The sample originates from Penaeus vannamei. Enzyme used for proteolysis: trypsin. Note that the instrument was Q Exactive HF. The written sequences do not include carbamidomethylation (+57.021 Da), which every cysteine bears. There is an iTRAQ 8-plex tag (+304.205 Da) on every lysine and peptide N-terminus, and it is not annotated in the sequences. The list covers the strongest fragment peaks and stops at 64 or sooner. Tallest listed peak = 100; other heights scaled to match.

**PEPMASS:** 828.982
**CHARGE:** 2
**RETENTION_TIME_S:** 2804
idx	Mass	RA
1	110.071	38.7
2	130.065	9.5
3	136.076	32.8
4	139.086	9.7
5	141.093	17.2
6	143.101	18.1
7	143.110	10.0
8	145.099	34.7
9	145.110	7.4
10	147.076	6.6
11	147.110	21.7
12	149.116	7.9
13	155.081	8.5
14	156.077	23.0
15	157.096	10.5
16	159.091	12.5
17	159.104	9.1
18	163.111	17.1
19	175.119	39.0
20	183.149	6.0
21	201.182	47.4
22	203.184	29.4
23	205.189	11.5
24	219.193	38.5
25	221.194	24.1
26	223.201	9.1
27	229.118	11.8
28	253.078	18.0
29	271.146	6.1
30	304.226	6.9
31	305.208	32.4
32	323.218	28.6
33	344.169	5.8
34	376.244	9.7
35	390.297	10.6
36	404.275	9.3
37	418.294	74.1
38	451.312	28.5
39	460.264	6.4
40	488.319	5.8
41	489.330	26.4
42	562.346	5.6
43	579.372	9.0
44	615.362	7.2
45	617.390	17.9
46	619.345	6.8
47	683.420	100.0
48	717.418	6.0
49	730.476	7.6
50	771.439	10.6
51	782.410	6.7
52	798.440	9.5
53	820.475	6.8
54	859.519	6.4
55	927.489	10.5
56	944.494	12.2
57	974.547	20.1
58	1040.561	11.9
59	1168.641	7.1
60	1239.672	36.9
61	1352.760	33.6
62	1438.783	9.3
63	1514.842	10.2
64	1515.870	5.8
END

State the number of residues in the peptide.
12 residues long.

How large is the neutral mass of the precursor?
The calculation (m/z − 1.00728) × 2 returns 1655.949 Da.

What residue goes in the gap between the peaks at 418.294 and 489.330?
gap=71.036; residue=alanine (A); residue mass=71.037

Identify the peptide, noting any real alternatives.
#1 LAQLEDGPQIIR, probability 99%

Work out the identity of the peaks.
mz,ion
175.119,y1
683.420,y6
798.440,y7
927.489,y8
1040.561,y9
1168.641,y10
1239.672,y11
418.294,b1
489.330,b2
617.390,b3
730.476,b4
859.519,b5
974.547,b6
390.297,a1
820.475,p-17^2